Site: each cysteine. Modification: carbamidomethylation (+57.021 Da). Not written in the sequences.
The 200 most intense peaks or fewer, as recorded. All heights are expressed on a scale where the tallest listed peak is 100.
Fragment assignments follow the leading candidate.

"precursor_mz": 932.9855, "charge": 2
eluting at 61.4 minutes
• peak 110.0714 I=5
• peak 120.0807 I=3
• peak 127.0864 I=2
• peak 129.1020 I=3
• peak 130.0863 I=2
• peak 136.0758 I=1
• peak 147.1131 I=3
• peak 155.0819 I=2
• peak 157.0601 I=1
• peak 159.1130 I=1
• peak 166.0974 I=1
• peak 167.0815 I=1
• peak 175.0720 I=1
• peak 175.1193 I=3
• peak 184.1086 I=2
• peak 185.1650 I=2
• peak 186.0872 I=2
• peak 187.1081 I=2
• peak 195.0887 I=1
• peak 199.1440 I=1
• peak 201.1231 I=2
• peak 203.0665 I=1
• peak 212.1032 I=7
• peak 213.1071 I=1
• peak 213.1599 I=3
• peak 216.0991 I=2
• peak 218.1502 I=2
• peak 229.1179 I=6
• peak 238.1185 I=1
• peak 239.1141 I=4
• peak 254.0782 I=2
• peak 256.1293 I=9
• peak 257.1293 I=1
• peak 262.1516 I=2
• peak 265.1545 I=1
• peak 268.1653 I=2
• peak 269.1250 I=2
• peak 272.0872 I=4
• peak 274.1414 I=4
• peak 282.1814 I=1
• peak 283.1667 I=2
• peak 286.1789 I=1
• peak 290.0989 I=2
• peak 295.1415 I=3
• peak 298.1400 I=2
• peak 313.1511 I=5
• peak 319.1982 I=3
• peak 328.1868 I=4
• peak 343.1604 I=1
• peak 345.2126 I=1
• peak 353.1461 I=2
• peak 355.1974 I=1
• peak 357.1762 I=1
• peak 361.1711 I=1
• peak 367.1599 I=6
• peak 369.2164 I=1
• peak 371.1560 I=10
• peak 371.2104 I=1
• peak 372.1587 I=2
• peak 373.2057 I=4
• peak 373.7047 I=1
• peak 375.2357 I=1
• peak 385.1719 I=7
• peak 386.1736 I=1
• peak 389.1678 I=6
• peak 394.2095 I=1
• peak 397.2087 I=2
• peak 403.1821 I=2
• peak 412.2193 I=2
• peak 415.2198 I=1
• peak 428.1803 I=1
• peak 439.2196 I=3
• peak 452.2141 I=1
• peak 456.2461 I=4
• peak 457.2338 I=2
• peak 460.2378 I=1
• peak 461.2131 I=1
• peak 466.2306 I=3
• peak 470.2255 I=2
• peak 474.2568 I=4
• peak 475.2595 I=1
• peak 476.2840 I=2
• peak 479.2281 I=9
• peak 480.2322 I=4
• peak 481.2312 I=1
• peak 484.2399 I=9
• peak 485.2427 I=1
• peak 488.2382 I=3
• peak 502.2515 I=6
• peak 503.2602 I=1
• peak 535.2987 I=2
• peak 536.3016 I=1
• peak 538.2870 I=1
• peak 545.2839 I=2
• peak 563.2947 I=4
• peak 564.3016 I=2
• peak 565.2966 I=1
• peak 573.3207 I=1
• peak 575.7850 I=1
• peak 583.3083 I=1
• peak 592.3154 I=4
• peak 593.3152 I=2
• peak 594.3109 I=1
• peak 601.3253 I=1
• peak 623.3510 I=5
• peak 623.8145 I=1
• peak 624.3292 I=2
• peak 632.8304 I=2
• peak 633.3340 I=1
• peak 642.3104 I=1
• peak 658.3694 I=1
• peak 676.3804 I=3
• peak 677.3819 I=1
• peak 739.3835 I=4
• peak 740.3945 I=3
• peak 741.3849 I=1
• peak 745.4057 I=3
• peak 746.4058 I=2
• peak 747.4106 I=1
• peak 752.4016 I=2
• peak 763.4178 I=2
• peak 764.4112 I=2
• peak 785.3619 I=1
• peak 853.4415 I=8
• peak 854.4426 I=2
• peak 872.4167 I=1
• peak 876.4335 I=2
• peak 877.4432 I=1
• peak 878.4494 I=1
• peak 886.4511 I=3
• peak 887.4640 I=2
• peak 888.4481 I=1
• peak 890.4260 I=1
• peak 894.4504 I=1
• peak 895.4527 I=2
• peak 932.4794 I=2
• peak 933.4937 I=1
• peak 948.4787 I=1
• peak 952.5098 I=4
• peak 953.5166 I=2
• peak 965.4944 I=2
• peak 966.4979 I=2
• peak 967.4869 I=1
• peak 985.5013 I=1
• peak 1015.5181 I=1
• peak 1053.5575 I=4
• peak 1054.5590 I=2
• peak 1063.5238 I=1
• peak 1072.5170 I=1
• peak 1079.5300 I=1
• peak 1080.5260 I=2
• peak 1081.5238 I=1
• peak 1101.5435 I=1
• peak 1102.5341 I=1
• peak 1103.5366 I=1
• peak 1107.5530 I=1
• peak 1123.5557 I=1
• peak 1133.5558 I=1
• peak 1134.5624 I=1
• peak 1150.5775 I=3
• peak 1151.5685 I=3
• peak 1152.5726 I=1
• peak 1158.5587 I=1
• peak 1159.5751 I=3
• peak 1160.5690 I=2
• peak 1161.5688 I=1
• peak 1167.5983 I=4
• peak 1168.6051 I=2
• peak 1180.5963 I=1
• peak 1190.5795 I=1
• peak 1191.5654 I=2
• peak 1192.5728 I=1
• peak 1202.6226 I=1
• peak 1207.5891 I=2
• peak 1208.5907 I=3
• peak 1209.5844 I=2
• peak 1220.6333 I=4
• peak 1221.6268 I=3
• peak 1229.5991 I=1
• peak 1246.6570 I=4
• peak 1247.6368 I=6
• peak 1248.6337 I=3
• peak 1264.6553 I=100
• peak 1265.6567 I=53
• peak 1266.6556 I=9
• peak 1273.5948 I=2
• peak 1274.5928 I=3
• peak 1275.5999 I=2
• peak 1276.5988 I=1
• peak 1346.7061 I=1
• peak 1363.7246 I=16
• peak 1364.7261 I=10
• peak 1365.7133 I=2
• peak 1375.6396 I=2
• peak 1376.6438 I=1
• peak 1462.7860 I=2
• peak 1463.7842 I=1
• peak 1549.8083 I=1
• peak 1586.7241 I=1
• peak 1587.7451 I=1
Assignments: [(120.0807, "Imm-F"), (157.0601, "internal SS-H2O"), (159.1130, "internal SV-CO"), (175.0720, "internal SS"), (175.1193, "y(1)"), (184.1086, "internal PN-CO"), (187.1081, "internal SV"), (199.1440, "internal VV"), (201.1231, "a(2)"), (203.0665, "internal DS"), (212.1032, "internal PN"), (213.1071, "internal PN M+1"), (216.0991, "internal NT"), (229.1179, "b(2)"), (256.1293, "internal SSV-H2O"), (262.1516, "y(2)"), (268.1653, "internal SVV-H2O"), (272.0872, "internal DSS-H2O"), (274.1414, "internal SSV"), (286.1789, "internal SVV"), (290.0989, "internal DSS"), (295.1415, "internal PNT-H2O"), (298.1400, "b(3)-H2O"), (313.1511, "internal PNT"), (373.2057, "internal SSVV"), (375.2357, "y(3)"), (385.1719, "b(4)-H2O"), (386.1736, "b(4)-H2O M+1"), (389.1678, "internal DSSV"), (403.1821, "b(4)"), (412.2193, "internal VPNT"), (474.2568, "a(5)"), (475.2595, "a(5) M+1"), (476.2840, "y(4)"), (484.2399, "b(5)-H2O"), (485.2427, "b(5)-H2O M+1"), (502.2515, "b(5)"), (573.3207, "a(6)"), (575.7850, "y(10)-NH3++"), (583.3083, "b(6)-H2O"), (601.3253, "b(6)"), (623.3510, "y(5)"), (632.8304, "y(11)++"), (633.3340, "y(11)++ M+1"), (642.3104, "internal PNTVTE"), (752.4016, "y(6)"), (853.4415, "y(7)"), (854.4426, "y(7) M+1"), (895.4527, "b(9)-H2O"), (952.5098, "y(8)"), (953.5166, "y(8) M+1"), (1053.5575, "y(9)"), (1054.5590, "y(9) M+1"), (1150.5775, "y(10)-NH3"), (1167.5983, "y(10)"), (1168.6051, "y(10) M+1"), (1247.6368, "y(11)-NH3"), (1248.6337, "y(11)-NH3 M+1"), (1264.6553, "y(11)"), (1265.6567, "y(11) M+1"), (1266.6556, "y(11) M+2"), (1346.7061, "y(12)-NH3"), (1363.7246, "y(12)"), (1364.7261, "y(12) M+1"), (1462.7860, "y(13)"), (1463.7842, "y(13) M+1"), (1549.8083, "y(14)")]
Best hit: LDSSVVPNTVTEFTISR
Estimated probability: 99%
Modified residues: none | Elemental formula: C81H133N21O29 | Theoretical neutral mass: 1863.9578 Da | Mass error: -0.7 ppm | Bonds covered: 15 of 16 | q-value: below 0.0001 | Protein's organism: Oryctolagus cuniculus | Observed mass: 1863.956 Da | Order not shown by the fragments: L1-D2

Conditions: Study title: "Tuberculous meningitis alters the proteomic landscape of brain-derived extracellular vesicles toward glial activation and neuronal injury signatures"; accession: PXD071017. Species: Oryctolagus cuniculus. The sample: material: brain-derived extracellular vesicles. Digestion protease: trypsin. Spectra were acquired on Orbitrap Exploris 240.